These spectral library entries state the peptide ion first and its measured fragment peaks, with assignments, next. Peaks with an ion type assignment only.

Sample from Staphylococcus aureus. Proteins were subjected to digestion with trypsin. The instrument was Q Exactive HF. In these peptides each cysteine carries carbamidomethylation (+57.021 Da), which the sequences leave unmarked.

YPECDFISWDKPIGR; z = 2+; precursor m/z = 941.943
BEGIN PEAKS
570.372|100.0 (y5)
958.511|66.3 (y8)
442.277|47.5 (y4)
502.161|28.2 (internal-PECD)
1071.594|26.1 (y9)
136.076|26.0 (immonium Y)
227.103|22.8 (internal-PE)
1218.664|21.9 (y10)
233.129|18.7 (a2)
387.133|17.1 (internal-PEC)
649.229|15.7 (internal-PECDF)
1333.691|15.5 (y11)
685.400|15.2 (y6)
1493.721|15.2 (y12)
261.123|14.9 (b2)
175.119|14.7 (y1)
871.478|14.7 (y7)
173.129|12.5 (internal-IS-CO)
860.411|12.2 (y14++)
423.134|11.8 (internal-CDF)
199.108|11.5 (internal-PE-CO)
1622.765|11.3 (y13)
390.167|10.9 (b3)
201.123|10.3 (internal-IS)
665.223|10.1 (b5)
784.297|9.4 (a6)
232.141|9.1 (y2)
387.097|8.6 (internal-ECD-H2O)
276.065|6.8 (internal-CD)
553.345|5.5 (y5-NH3)
762.313|5.5 (internal-PECDFI)
244.129|5.3 (internal-DK)
1475.702|4.8 (y12-H2O)
183.150|4.8 (internal-PI-CO)
372.156|4.7 (b3-H2O)
425.250|4.5 (y4-NH3)
812.292|4.3 (b6)
747.866|4.0 (y12++ isotope)
183.113|3.7 (internal-IS-H2O)
550.198|3.7 (b4)
747.365|3.4 (y12++)
1604.758|3.1 (y13-H2O)
158.092|3.0 (y1-NH3)
159.092|3.0 (immonium W)
389.147|2.8 (internal-SWD)
405.106|2.8 (internal-ECD)
211.144|2.5 (internal-PI)
263.103|2.5 (internal-DF)
345.224|2.5 (y3)
536.218|2.4 (internal-CDFI)
854.454|2.4 (y7-NH3)
424.266|2.3 (y4-H2O)
133.043|2.3 (immonium C(cam))
668.373|2.2 (y6-NH3)
522.202|2.1 (a4)
1316.668|2.1 (y11-NH3)
274.119|2.0 (internal-SW)
END PEAKS
ID confidence: 99%